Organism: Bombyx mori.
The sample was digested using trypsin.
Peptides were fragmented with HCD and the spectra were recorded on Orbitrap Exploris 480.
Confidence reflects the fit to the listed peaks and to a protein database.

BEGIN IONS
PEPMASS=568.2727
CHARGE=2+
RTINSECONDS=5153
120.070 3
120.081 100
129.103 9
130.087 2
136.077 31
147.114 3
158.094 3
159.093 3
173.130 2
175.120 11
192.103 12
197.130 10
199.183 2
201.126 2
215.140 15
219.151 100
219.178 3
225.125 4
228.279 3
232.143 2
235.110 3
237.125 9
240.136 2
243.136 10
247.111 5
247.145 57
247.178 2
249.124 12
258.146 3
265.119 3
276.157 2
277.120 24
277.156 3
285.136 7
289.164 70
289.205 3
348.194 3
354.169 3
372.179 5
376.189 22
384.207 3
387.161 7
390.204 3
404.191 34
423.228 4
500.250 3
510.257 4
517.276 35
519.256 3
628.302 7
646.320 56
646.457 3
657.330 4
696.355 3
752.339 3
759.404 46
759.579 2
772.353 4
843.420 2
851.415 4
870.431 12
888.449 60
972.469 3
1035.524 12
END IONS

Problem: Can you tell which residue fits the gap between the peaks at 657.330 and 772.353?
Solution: The peaks are 115.023 apart, matching aspartate (D) with residue mass 115.027.

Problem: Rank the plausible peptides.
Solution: YTVDFSFEK
Estimated probability: 99%
Competing matches: none

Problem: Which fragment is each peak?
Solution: 120.081 = imm. F, 129.103 = y1-H2O, 130.087 = y1-NH3, 136.077 = imm. Y, 147.114 = y1, 237.125 = a2, 247.111 = b2-H2O, 258.146 = y2-H2O, 265.119 = b2, 276.157 = y2, 423.228 = y3, 510.257 = y4, 657.330 = y5, 772.353 = y6, 972.469 = y8
Likely co-fragmented peptide: VFEIEIDGGR, 2+, precursor 567.80. Ions: 175.120 = y1, 232.143 = y2, 247.145 = b2, 289.164 = y3, 376.189 = b3, 404.191 = y4, 517.276 = y5, 646.320 = y6, 759.404 = y7, 888.449 = y8